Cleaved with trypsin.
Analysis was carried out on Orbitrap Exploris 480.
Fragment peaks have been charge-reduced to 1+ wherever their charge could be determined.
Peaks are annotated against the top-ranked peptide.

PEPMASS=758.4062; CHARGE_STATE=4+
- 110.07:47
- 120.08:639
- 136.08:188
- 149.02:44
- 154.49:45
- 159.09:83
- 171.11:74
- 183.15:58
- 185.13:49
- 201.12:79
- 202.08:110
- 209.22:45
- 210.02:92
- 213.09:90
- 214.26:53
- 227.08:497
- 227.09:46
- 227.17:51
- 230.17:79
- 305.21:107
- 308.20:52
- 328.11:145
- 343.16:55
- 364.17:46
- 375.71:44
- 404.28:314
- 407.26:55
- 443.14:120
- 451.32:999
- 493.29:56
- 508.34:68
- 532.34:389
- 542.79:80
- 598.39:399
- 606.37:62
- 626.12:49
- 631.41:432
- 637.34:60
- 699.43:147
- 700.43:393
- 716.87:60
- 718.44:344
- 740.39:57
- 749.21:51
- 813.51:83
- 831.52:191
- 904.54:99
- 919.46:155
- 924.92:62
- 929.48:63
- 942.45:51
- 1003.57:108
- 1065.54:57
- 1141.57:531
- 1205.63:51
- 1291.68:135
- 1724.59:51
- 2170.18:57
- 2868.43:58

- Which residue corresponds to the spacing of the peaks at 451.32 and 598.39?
  The match is phenylalanine (F): gap 147.07, residue mass 147.07.

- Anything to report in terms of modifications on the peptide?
  Yes. On the peptide: a TMTpro tag on the N-terminus and a TMTpro tag on K23.

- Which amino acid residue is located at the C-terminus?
  Lysine, symbol K.

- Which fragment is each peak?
  y1 +K(tmtpro) = 451.32; y2 +F = 598.39; y3 +T = 699.43; y7 = 1141.57; b1 +(tmtpro)-V = 404.28; b2 +Q = 532.34; b3 +V = 631.41; b4 +S = 718.44; b5 +L = 831.52; b7 +GD = 1003.57; b10 +SNS = 1291.68; b4-H2O = 700.43; b5-H2O = 813.51; LG internal = 171.11; AL internal = 185.13; SL internal = 201.12; SN internal = 202.08; PD internal = 213.09; LI internal = 227.17; PDD internal = 328.11; PDDD internal = 443.14; Imm-F = 120.08; tag ion = 305.21

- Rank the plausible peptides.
  (tmtpro)-VQVSLGDSNSSALITLPDDDTFK(tmtpro) [confident]